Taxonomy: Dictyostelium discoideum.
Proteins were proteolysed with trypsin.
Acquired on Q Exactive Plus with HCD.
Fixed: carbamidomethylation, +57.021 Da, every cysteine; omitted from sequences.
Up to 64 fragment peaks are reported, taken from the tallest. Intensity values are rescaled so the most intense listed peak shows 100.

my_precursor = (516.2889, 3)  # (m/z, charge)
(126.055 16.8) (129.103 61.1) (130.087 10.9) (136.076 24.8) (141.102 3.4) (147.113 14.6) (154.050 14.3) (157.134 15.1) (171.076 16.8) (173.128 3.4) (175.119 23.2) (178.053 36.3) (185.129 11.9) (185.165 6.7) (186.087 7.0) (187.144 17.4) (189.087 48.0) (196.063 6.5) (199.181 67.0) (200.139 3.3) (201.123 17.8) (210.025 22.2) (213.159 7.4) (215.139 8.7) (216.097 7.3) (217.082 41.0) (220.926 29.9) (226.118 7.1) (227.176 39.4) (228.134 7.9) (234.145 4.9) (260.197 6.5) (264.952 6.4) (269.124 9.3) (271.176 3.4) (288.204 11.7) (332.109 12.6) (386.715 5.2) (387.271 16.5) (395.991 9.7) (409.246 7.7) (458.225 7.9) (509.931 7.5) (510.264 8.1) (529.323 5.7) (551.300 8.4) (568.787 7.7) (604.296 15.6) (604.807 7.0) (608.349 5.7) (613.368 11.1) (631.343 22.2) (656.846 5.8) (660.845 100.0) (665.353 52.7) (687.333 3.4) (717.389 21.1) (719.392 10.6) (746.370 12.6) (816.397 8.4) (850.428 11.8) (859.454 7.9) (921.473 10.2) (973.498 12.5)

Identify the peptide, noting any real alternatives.
#1 ILIANTAMDTDKIK (confident)

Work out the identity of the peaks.
129.103: y1-H2O, 130.087: y1-NH3, 147.113: y1, 199.181: a2, 227.176: b2, 260.197: y2, 568.787: y10^2+, 660.845: y12^2+, 717.389: y13^2+, 719.392: y6, 850.428: y7, 921.473: y8
Likely co-fragmented peptide: SEDLKNLDDEVIR, 3+, precursor 515.93. Ions: 175.119: y1, 217.082: b2, 288.204: y2, 332.109: b3, 387.271: y3, 631.343: y5, 687.333: b6, 746.370: y6, 859.454: y7, 973.498: y8